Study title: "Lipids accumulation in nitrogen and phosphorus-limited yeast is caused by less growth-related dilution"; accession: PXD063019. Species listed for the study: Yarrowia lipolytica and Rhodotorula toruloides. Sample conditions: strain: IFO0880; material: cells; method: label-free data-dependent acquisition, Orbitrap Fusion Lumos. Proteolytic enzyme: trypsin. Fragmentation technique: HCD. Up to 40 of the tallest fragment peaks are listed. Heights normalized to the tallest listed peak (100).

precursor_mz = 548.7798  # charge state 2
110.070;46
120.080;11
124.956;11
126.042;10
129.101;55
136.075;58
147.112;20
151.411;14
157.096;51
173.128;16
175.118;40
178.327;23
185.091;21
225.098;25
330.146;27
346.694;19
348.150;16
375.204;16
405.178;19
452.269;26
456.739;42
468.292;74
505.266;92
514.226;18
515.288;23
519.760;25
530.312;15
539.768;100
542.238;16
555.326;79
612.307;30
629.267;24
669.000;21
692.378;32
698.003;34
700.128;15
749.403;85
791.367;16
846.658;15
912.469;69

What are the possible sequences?
1) SPYGHSPPVR, firm, 99%

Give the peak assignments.
Imm-H at 110.070; Imm-Y at 136.075; a2 at 157.096; y1 at 175.118; b2 at 185.091; int. HS at 225.098; b3-H2O at 330.146; y6++ at 346.694; b3 at 348.150; y7++ at 375.204; b4 at 405.178; y8++ at 456.739; y4 at 468.292; y9++ at 505.266; prec-H2O++ at 539.768; b5 at 542.238; y5 at 555.326; b6 at 629.267; y6 at 692.378; y7 at 749.403; y8 at 912.469

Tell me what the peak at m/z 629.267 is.
That's b6 at m/z 629.267, in other words the first 6 residues (SPYGHS), charge 1+.

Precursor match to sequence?
The calculated m/z comes out at 548.7803, for an error of -1.0 ppm.

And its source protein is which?
RHTO0S14e01948g1_1 (RHTO0S_14e01948g, A0A061BD61, Rhodotorula toruloides), residues 1514 to 1523; the same sequence is also encoded elsewhere (other genes: 2).

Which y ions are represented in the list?
y1, y4, y5, y6, y7, y8 and y9.